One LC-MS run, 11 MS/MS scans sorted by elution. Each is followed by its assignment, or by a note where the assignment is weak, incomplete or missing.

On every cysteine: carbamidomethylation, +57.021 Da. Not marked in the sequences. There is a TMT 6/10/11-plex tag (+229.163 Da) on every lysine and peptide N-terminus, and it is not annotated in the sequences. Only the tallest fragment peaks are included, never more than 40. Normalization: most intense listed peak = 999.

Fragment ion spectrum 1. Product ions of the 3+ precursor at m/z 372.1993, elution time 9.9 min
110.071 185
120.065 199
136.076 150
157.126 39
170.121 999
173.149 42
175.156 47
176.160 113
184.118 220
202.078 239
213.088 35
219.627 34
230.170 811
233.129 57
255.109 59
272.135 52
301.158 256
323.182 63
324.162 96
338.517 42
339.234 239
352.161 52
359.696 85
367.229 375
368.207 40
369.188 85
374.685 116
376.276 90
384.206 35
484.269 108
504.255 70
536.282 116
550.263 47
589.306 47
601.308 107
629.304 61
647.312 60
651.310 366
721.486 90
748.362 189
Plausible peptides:
1) HPDRPYT	almost certain
Neutral mass: 1113.576 Da
Stretches of unproven order: P5-Y6
Fragment ions:
110.071: Imm-H
120.065: y1
136.076: Imm-Y
184.118: b1^2
230.170: tag ion
339.234: a1
359.696: b4-NH3^2
367.229: b1
368.207: b4^2
369.188: internal PDR
374.685: y6^2
536.282: y4
629.304: internal PDRPY
651.310: y5
748.362: y6

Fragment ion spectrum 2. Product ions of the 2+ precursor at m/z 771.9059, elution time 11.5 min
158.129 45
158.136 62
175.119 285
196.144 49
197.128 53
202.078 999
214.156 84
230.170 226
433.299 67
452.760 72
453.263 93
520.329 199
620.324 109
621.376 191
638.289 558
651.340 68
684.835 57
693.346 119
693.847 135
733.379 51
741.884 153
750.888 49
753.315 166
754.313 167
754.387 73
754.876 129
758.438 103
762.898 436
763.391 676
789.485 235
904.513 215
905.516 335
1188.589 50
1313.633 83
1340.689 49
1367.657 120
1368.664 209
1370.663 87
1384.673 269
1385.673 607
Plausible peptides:
1) SKDDGYNER at M+1	less likely
Neutral mass: 1541.797 Da (M+1 peak)
Fragment ions:
175.119: y1
230.170: tag ion
452.760: b4^2
453.263: b4^2 13C
638.289: y5
753.315: y6
754.313: y6 13C
789.485: b3
904.513: b4
905.516: b4 13C

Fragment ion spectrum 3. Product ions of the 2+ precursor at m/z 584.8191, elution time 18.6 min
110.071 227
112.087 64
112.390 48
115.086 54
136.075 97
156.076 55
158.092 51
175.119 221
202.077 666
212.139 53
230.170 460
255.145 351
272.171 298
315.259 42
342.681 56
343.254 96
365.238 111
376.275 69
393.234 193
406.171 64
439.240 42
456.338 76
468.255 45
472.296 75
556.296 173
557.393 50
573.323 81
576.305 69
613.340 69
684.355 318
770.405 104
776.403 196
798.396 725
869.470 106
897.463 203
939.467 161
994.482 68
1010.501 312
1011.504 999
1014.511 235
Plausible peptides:
1) YYQNVPR	almost certain
Neutral mass: 1167.624 Da
Stretches of unproven order: none
Fragment ions:
112.087: Imm-R-NH3
136.075: Imm-Y
158.092: y1-NH3
175.119: y1
230.170: tag ion
255.145: y2-NH3
272.171: y2
365.238: a1
393.234: b1
406.171: internal YQN
468.255: y4-NH3
556.296: b2
576.305: precursor-NH3^2
613.340: y5
684.355: b3
770.405: a4
776.403: y6
798.396: b4
869.470: a5
897.463: b5

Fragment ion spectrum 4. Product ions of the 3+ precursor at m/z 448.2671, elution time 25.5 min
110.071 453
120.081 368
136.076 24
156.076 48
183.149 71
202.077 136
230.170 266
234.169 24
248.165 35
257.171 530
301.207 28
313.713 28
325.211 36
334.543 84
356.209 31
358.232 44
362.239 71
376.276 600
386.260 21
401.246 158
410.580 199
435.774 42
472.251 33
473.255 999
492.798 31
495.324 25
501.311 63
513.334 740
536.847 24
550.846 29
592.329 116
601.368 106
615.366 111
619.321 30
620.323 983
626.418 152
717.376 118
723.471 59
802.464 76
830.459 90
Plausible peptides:
1) AGDFPIHK	almost certain
Neutral mass: 1341.779 Da
Stretches of unproven order: none
Fragment ions:
110.071: Imm-H
120.081: Imm-F
230.170: tag ion
257.171: y2^2
301.207: b1
313.713: y3^2
358.232: b2
362.239: y4^2
376.276: y1
435.774: y5^2
473.255: b3
495.324: y2-H2O
513.334: y2
592.329: a4
620.323: b4
626.418: y3
717.376: b5
723.471: y4
802.464: a6
830.459: b6

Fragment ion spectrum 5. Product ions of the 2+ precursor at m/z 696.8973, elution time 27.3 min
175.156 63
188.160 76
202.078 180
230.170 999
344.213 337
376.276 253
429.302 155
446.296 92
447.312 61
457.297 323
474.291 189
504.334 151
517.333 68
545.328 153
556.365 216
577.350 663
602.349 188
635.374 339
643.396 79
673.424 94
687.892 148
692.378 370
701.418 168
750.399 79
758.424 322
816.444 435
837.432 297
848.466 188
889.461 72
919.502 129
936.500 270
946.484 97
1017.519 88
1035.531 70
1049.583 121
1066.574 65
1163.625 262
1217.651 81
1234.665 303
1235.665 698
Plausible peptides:
1) NIVSDMGAK	almost certain
Neutral mass: 1391.780 Da
Stretches of unproven order: none
Fragment ions:
230.170: tag ion
344.213: b1
376.276: y1
429.302: a2
447.312: y2
457.297: b2
504.334: y3
556.365: b3
635.374: y4
643.396: b4
687.892: precursor-H2O^2
750.399: y5
758.424: b5
837.432: y6
889.461: b6
936.500: y7
946.484: b7
1017.519: b8
1049.583: y8

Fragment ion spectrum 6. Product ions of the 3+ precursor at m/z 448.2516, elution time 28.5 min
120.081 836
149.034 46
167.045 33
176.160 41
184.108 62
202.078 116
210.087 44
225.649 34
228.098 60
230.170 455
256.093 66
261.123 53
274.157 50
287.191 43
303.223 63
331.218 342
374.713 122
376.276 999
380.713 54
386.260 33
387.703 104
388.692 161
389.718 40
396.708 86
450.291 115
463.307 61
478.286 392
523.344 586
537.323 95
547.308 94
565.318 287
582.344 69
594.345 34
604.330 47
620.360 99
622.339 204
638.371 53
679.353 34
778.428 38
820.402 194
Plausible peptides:
1) TFSGT(-18.01)DFK	more likely than not
2) TFSGTD(-18.01)FK	less likely
Neutral mass: 1341.733 Da
Fragment ions (top candidate):
120.081: Imm-F
210.087: internal SGT(-18.01)-H2O
228.098: internal SGT(-18.01)
230.170: tag ion
256.093: internal GT(-18.01)D
303.223: a1
331.218: b1
376.276: y1
380.713: y5-H2O^2
389.718: y5^2
450.291: a2
478.286: b2
523.344: y2
537.323: a3
547.308: b3-H2O
565.318: b3
594.345: a4
604.330: b4-H2O
620.360: y3-H2O
622.339: b4
638.371: y3
778.428: y5
820.402: b6

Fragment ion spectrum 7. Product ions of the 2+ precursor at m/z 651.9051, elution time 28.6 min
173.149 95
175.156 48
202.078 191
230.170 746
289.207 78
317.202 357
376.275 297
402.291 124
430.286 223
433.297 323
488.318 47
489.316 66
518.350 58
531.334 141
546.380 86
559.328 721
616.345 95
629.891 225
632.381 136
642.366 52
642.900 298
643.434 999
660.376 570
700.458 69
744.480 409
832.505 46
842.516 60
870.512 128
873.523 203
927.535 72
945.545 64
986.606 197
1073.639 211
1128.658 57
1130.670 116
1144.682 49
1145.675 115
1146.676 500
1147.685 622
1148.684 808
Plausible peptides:
1) SLETPLGK	almost certain
Neutral mass: 1301.796 Da
Stretches of unproven order: none
Fragment ions:
230.170: tag ion
289.207: a1
317.202: b1
376.275: y1
402.291: a2
430.286: b2
433.297: y2
531.334: a3
546.380: y3
559.328: b3
632.381: a4
642.366: b4-H2O
642.900: precursor-H2O^2
643.434: y4
660.376: b4
744.480: y5
842.516: a6
870.512: b6
873.523: y6
927.535: b7
986.606: y7

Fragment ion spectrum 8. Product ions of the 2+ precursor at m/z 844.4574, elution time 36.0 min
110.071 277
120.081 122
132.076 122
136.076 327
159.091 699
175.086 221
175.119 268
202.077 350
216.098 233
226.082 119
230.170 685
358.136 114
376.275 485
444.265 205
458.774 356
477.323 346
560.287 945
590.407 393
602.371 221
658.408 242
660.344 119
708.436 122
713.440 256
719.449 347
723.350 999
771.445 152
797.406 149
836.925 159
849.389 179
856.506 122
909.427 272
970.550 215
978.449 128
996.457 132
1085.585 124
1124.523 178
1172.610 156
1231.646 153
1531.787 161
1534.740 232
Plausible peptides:
1) VN(+0.98)LVDVSQEALDR	about even
Neutral mass: 1686.900 Da
Fragment ions:
175.119: y1
230.170: tag ion
444.265: b2
771.445: b5
1085.585: b8

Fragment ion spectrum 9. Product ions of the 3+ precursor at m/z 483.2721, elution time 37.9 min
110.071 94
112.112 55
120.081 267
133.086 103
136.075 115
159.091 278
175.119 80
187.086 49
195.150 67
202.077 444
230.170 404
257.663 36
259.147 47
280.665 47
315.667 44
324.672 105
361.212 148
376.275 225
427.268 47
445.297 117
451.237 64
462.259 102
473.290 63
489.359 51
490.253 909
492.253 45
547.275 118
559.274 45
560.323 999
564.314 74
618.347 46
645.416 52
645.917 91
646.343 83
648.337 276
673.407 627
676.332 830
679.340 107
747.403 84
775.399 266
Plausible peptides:
1) MEWVLDS(-18.01)K	more likely than not
2) MEWVLD(-18.01)SK	less likely
Neutral mass: 1446.794 Da
Fragment ions (top candidate):
159.091: Imm-W
230.170: tag ion
280.665: y3^2
361.212: b1
376.275: y1
445.297: y2
462.259: a2
490.253: b2
560.323: y3
648.337: a3
673.407: y4
676.332: b3
747.403: a4
775.399: b4

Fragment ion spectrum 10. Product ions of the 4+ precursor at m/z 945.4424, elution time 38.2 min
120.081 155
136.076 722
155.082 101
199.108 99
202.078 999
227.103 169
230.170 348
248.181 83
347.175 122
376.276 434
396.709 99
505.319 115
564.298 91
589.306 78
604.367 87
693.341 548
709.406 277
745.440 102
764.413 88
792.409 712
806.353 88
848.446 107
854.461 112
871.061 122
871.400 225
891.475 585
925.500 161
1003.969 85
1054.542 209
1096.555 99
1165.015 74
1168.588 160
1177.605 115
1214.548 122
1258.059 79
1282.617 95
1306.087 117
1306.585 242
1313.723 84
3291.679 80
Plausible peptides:
1) GNYEVVYNPSYEELYQAEVSPENQGFEK plus a calcium ion in place of two protons (+37.947 Da), site not determined	about even
Neutral mass: 3777.740 Da
Fragment ions:
120.081: Imm-F
136.076: Imm-Y
199.108: internal PE-CO
227.103: internal PE
230.170: tag ion
376.276: y1
505.319: y2
564.298: b3
589.306: y8^2
693.341: b4
709.406: y4
764.413: a5
792.409: b5
891.475: b6
1054.542: b7
1168.588: b8
1177.605: y8
1306.087: y20^2
1306.585: y20^2 13C

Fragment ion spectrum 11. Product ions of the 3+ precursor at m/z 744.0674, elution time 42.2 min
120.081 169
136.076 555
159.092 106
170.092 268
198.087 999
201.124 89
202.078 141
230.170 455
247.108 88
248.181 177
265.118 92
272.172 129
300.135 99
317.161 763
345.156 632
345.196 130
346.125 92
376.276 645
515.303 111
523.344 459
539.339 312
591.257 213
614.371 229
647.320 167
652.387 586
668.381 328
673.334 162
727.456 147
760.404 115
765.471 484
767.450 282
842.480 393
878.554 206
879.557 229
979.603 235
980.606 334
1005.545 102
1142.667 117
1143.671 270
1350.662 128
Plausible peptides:
1) N(+0.98)GIVLDYTEN(+0.98)IVEYK	almost certain
Neutral mass: 2229.180 Da
Stretches of unproven order: G2-I3, T8-N10
Fragment ions:
136.076: Imm-Y
230.170: tag ion
345.196: b1
346.125: internal TEN(+0.98)
376.276: y1
515.303: b3
539.339: y2
614.371: b4
668.381: y3
727.456: b5
767.450: y4
842.480: b6
1005.545: b7
1350.662: b10

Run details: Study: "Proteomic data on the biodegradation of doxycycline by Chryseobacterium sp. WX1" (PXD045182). The origin of the sample is Chryseobacterium sp. P567. Sample details: strain: WX1; material: cells; time: 24 h; medium: doxycycline degradation medium. enzyme=trypsin. The measurements used Orbitrap Exploris 480 as the mass spectrometer and HCD for fragmentation.